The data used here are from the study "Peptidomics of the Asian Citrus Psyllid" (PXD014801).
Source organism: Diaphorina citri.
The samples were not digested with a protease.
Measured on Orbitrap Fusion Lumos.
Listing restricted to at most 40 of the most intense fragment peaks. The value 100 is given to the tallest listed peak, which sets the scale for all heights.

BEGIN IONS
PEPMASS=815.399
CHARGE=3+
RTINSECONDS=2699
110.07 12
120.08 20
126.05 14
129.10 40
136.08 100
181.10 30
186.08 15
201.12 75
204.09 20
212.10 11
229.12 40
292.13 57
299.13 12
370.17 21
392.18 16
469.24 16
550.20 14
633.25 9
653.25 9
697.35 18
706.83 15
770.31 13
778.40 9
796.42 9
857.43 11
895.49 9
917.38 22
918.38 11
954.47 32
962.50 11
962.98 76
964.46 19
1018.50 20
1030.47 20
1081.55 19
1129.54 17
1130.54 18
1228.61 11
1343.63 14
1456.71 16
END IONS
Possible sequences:
1. DIYQPNSAVLDVVIFHRDDNN 99%
PTMs: none
Formula: C107H162N30O36
Calculated monoisotopic mass: 2443.1768 Da
Matched intensity: 72%
Bond coverage: 13 of 20
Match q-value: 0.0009
Species: Diaphorina citri
Identified fragments:
m/z 633.25: y5
m/z 770.31: y6
m/z 917.38: y7
m/z 1030.47: y8
m/z 1129.54: y9
m/z 1228.61: y10
m/z 1343.63: y11
m/z 1456.71: y12
m/z 778.40: y13^2
m/z 857.43: y15^2
m/z 962.98: y17^2
m/z 229.12: b2
m/z 392.18: b3
m/z 954.47: y17-NH3^2
m/z 1018.50: y18-NH3^2
m/z 201.12: a2
m/z 212.10: internal-PN
m/z 292.13: internal-YQ
m/z 299.13: internal-PNS
m/z 370.17: internal-PNSA
m/z 469.24: internal-PNSAV
m/z 110.07: imm H
m/z 120.08: imm F
m/z 136.08: imm Y
m/z 1130.54: y9 iso1